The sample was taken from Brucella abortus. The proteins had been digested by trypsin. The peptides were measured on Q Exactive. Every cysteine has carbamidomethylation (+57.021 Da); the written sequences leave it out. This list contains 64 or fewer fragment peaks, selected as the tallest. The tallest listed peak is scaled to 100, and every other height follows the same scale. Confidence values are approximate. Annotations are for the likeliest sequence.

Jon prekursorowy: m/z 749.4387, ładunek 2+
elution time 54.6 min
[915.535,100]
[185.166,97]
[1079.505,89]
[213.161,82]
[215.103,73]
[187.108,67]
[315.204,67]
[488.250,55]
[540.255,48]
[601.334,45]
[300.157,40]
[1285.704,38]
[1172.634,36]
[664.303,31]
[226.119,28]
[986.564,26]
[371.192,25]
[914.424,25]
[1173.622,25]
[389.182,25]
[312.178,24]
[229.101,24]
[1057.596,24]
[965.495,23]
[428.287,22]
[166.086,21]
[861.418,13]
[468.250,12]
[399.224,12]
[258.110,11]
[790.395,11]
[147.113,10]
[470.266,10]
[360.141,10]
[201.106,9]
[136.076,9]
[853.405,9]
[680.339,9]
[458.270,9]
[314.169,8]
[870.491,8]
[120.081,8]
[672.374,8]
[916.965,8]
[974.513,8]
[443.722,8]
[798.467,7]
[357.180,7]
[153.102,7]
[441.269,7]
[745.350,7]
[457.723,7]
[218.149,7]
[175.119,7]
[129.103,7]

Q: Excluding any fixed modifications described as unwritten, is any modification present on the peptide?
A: No reportable modification.

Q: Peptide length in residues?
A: Residue count: 14.

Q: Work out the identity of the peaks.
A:
- 147.113: y1
- 218.149: y2
- 315.204: y3
- 428.287: y4
- 915.535: y8
- 458.270: y8²⁺
- 986.564: y9
- 1057.596: y10
- 1172.634: y11
- 1285.704: y12
- 213.161: b2
- 441.269: b4
- 129.103: y1-H2O
- 185.166: a2
- 258.110: int(DAA)
- 300.157: int(LDA)
- 371.192: int(LDAA)
- 389.182: int(PQY)
- 399.224: int(VLDA)
- 488.250: int(PQYV)
- 601.334: int(PQYVI)
- 136.076: Y immonium

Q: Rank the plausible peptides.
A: IVLDAAPQYVIPAK 0.99

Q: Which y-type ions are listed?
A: y1, y2, y3, y4, y8, y9, y10, y11 and y12.

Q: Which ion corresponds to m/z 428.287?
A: The peak at m/z 428.287 comes from y4, that is, the last 4 residues (IPAK), charge 1+.

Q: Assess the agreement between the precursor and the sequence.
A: The expected m/z is 749.4374, making the error +1.7 ppm.

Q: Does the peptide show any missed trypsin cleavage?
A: None present.